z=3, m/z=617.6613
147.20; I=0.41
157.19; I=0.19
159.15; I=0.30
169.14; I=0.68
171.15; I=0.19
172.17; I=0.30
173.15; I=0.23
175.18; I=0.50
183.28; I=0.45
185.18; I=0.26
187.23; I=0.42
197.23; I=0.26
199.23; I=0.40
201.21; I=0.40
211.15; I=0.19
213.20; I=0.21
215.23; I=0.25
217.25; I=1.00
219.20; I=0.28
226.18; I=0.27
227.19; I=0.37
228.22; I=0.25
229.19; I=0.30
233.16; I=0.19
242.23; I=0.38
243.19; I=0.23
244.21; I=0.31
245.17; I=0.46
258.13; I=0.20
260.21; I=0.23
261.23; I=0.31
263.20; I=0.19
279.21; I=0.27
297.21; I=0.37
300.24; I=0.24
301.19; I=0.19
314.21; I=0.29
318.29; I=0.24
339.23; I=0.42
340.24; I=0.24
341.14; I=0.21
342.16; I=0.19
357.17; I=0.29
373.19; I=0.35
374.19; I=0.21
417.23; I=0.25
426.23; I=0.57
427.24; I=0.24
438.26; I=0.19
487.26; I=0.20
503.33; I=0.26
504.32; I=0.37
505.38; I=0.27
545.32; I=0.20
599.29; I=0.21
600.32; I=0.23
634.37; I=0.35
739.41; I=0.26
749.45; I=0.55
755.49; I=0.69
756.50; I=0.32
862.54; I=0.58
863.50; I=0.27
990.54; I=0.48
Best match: IMPAQEPTDLPLQVGNK
ID confidence: 99%
Elemental formula: C81H135N21O26S; Calculated mass: 1849.9608 Da; Mass error: +0.7 ppm; Source protein: Calcium-transporting ATPase (LOC551261, A0A7M7MM31); Location: 495-511; Organism: Apis mellifera; Precursor neutral mass: 1849.962 Da; Residues whose order the peaks leave open: I1-M2, P3-L10, P11-L12
Labelled peaks: 147.20 y1, 217.25 a2, 227.19 b2-H2O, 245.17 b2, 261.23 y2, 300.24 y3-H2O, 314.21 a3, 318.29 y3, 417.23 y4, 545.32 y5, 739.41 a7, 749.45 b7-H2O, 755.49 y7, 756.50 y7 isotope

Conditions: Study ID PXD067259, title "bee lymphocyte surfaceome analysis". The sample material stems from Apis mellifera. Conditions of this sample: material: hemocytes; extract: cell-surface tryptic shaving peptides. The digesting enzyme was trypsin. MS2 spectra: HCD, acquired on Orbitrap Exploris 240. Fragment tolerance: 0.5 m/z.